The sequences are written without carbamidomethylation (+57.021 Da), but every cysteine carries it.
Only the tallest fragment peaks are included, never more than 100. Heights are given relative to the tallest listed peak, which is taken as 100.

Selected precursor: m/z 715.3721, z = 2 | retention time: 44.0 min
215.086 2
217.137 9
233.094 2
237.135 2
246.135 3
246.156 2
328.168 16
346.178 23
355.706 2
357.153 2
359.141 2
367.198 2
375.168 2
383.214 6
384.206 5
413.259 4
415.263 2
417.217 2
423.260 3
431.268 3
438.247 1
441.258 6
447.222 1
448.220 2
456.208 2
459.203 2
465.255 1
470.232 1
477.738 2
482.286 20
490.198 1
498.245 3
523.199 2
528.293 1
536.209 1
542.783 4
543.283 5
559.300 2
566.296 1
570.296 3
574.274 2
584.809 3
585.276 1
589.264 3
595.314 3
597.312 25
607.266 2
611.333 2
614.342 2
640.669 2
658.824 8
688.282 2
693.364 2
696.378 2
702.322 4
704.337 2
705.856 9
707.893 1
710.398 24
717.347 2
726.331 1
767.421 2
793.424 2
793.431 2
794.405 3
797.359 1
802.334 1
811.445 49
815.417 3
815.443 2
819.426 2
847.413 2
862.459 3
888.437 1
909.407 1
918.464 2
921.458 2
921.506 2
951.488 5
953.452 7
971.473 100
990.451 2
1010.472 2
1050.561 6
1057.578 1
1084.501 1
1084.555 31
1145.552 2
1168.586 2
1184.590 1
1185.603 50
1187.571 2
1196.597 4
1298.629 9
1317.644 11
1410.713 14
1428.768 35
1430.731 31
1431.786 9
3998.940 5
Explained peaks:
y2 +AR 246.16
y3 +H 383.21
y4 +V 482.29
y5 +D 597.31
y6 +I 710.40
y6²⁺ 355.71
y7 +T 811.45
y8 +C 971.47
y9 +I 1084.56
y9²⁺ 542.78
y10 +T 1185.60
y11²⁺ +M 658.82
b3 +IMT 346.18
b10 1184.59
y4-NH3 465.26
y6-NH3 693.36
y7-H2O 793.43
y7-NH3 794.41
y8-H2O 953.45
y10-NH3 1168.59
y11-H2O 1298.63
b3-H2O 328.17
b4-H2O 441.26
b6-H2O 702.32
b7-H2O 815.42
a2 217.14
MT-H2O internal 215.09
MT internal 233.09
VH internal 237.14
TIC internal 375.17
CTID internal 490.20
Proposed peptide: IMTICTIDVHAR
Posterior probability: 99%
PTMs: only the fixed ones | Intensity explained: 63% | Bond coverage: 10 of 11

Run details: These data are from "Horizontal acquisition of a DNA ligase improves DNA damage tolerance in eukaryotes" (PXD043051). The analysed material came from Adineta vaga. Sample details: material: whole animal soluble protein extract. The peptides result from digestion with trypsin. The spectra were recorded on timsTOF Pro.